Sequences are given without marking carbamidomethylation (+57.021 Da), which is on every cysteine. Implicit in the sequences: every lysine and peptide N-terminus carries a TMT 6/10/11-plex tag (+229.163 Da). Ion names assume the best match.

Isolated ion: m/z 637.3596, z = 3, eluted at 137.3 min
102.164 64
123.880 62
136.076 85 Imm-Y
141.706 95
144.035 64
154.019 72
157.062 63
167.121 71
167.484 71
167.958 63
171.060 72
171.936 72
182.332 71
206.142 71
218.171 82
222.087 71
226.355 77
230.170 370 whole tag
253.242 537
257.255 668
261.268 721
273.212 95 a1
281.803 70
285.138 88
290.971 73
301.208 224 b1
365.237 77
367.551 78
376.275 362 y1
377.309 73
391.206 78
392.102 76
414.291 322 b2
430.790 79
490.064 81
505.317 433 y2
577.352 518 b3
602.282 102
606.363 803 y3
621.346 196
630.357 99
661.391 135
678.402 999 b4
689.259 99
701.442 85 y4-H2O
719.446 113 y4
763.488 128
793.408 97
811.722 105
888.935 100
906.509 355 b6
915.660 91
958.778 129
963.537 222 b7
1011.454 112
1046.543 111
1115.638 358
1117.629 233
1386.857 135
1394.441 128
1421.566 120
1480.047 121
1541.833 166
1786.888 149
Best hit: ALYTLDGNNLTEK 0.99
PTMs: only the fixed ones | Chemical formula: C79[13C]8H142N18[15N]2O27 | Protein match: Uncharacterized protein (MGAL_10B036217, A0A8B6EYQ6) | Taxon: Mytilus galloprovincialis | Precursor neutral mass: 1909.057 Da

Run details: In terms of species, the sample is from Mytilus galloprovincialis. The sample: run type: fraction series; material: gills; mixed conditions: control, solvent control (acetone) and TDCPP 10 µg/L at 7 and 28 days; extract: high pH reversed-phase peptide fraction; fraction: fraction 5. Proteins were subjected to digestion with trypsin. The mass spectrometer used for acquisition was LTQ Orbitrap Elite.